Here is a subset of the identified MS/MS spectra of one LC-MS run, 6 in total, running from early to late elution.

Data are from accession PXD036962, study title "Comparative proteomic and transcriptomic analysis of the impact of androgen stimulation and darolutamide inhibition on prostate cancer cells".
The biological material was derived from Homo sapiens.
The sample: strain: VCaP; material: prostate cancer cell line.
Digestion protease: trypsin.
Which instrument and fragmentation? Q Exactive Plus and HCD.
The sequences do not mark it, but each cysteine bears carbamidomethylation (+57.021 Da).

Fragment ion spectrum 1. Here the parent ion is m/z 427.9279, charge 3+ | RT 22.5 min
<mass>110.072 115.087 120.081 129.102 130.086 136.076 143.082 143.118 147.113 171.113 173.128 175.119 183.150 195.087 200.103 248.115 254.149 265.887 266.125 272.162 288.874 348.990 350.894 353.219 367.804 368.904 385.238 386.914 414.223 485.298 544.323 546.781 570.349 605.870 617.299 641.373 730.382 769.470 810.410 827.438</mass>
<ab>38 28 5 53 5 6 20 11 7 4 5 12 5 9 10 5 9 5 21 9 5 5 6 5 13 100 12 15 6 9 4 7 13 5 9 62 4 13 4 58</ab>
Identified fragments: y1 (175.119) | y5 (544.323) | y6 (641.373) | y7 (769.470) | y7^2 (385.238) | y9^2 (485.298) | y11^2 (570.349) | y12^2 (605.870) | b2 (143.082) | b3 (200.103) | a2 (115.087) | internal-GLT-H2O (254.149) | internal-GLT (272.162)
Proposed peptide: AAGLTVKPSGKPR (0.99)
Theoretical neutral mass: 1280.7565 Da

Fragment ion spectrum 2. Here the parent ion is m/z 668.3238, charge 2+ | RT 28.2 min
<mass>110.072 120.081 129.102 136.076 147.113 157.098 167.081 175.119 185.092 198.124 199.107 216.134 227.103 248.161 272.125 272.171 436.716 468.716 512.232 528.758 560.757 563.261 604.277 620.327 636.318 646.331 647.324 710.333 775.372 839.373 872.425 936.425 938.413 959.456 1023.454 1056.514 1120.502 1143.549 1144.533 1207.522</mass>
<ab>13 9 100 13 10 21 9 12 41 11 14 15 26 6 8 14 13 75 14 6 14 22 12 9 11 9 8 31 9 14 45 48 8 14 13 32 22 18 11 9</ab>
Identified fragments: y1 (175.119) | y2 (272.171) | y5 (563.261) | y6 (710.333) | y7 (839.373) | y8 (936.425) | y8^2 (468.716) | y9 (1023.454) | y9^2 (512.232) | y10 (1120.502) | y10^2 (560.757) | y11^2 (604.277) | b2 (216.134) | y6-CH4SO (646.331) | y7-CH4SO (775.372) | y8-CH4SO (872.425) | y8-CH4SO^2 (436.716) | y9-CH4SO (959.456) | y10-CH4SO (1056.514) | y10-CH4SO^2 (528.758) | y11-CH4SO (1143.549) | b2-H2O (198.124) | b2-NH3 (199.107) | p-CH4SO^2 (636.318) | internal-SP-CO (157.098) | internal-SP-H2O (167.081) | internal-SP (185.092) | internal-PE (227.103) | internal-SPS (272.125) | F immonium (120.081)
Proposed peptide: KSPSPEFSGM[Oxidation]PR (0.99)
Theoretical neutral mass: 1334.6289 Da

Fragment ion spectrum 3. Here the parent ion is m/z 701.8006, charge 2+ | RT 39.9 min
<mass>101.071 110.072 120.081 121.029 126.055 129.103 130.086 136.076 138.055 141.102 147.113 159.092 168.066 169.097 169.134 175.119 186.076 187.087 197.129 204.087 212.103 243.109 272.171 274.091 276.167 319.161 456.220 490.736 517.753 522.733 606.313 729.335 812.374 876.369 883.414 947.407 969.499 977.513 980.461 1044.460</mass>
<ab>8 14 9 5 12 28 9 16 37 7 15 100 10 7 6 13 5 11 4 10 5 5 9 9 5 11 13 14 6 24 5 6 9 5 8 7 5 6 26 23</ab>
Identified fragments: y1 (147.113) | y3 (319.161) | y4 (456.220) | y6 (729.335) | y7 (876.369) | y8 (947.407) | y9 (1044.460) | y9^2 (522.733) | y1-H2O (129.103) | y1-NH3 (130.086) | y7-CH4SO (812.374) | y8-CH4SO (883.414) | y9-CH4SO (980.461) | y9-CH4SO^2 (490.736) | internal-PA-CO (141.102) | internal-PA (169.097) | H immonium (110.072) | W immonium (159.092)
Proposed peptide: DGWPAM[Oxidation]CIHGDK (0.99)
Theoretical neutral mass: 1401.5806 Da

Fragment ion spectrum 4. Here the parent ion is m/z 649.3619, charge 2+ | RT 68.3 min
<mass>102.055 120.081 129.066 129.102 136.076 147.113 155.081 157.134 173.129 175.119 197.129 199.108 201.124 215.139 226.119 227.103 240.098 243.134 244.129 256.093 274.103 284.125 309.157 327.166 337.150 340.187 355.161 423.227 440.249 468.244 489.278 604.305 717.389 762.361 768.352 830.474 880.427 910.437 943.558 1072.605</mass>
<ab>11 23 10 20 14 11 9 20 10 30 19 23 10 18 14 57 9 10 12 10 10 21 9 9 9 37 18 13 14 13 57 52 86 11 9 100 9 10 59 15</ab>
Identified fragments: y1 (175.119) | y4 (489.278) | y5 (604.305) | y6 (717.389) | y7 (830.474) | y8 (943.558) | y9 (1072.605) | b2 (129.066) | b3 (226.119) | b4 (355.161) | b5 (468.244) | b4-H2O (337.150) | a4 (327.166) | a5 (440.249) | internal-GP (155.081) | internal-PE-CO (199.108) | internal-EL-CO (215.139) | internal-PE (227.103) | internal-EL (243.134) | internal-GPE (284.125) | internal-PEL (340.187) | E immonium (102.055)
Proposed peptide: AGPELLLDSNIR (0.99)
Theoretical neutral mass: 1296.7038 Da

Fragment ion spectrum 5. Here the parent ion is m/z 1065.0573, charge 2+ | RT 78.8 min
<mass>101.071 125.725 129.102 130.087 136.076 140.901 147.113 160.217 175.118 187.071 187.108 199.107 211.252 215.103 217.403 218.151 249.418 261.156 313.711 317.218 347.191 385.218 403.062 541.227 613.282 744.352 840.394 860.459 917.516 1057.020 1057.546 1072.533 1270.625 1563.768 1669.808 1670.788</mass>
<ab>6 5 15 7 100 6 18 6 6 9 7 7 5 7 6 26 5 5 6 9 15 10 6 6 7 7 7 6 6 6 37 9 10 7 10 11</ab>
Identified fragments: y1 (147.113) | y3 (347.191) | y8 (860.459) | y10 (1072.533) | b3 (385.218) | b6 (744.352) | b9 (1057.546) | b15 (1669.808) | y1-H2O (129.102) | y1-NH3 (130.087) | b7-NH3 (840.394) | internal-PDISAE (613.282)
Proposed peptide: RLDTEELSLPDISAEIAEK (0.90)
Theoretical neutral mass: 2128.0899 Da

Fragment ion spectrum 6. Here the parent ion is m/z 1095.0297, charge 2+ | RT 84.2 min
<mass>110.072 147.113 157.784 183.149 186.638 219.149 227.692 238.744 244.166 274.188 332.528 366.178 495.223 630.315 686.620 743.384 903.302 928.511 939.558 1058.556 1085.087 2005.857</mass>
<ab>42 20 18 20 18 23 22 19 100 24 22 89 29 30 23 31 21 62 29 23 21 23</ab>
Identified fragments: y1 (147.113) | y2 (244.166) | y5 (630.315) | y6 (743.384) | b3 (366.178) | b4 (495.223) | H immonium (110.072)
Proposed peptide: DLHEEM[Oxidation]NYITAIIEEQPK (0.90)
Theoretical neutral mass: 2188.0358 Da